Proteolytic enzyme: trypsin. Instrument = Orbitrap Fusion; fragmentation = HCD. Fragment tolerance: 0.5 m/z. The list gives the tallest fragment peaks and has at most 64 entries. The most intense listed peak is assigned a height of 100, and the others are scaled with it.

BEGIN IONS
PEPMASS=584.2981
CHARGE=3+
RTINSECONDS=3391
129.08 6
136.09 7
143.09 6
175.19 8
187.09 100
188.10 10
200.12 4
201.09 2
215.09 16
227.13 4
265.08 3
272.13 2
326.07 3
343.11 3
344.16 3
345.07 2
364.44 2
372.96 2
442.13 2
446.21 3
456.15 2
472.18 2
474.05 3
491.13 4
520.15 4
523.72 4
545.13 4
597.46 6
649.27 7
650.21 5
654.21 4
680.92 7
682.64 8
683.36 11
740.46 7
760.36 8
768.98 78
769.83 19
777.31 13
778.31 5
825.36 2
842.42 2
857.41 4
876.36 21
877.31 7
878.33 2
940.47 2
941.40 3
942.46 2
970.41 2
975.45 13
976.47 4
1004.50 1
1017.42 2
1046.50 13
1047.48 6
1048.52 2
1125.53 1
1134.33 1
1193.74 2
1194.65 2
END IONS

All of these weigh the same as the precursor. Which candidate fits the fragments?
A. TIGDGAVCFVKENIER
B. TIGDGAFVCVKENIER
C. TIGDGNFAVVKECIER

C - TIGDGNFAVVKECIER.

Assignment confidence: firm
Assignments:
y1 +R	175.19
y4 +CIE	520.15
y5 +E	649.27
y6 +K	777.31
y7 +V	876.36
y8 +V	975.45
y9 +A	1046.50
y9++	523.72
y10++ +F	597.46
y11++ +N	654.21
y13++ +DG	740.46
y14++ +G	768.98
y15++ +I	825.36
b2 +TI	215.09
b3 +G	272.13
b9-H2O	857.41
a2	187.09
y6 isotope	778.31
y7 isotope	877.31
y8 isotope	976.47
y9 isotope	1047.48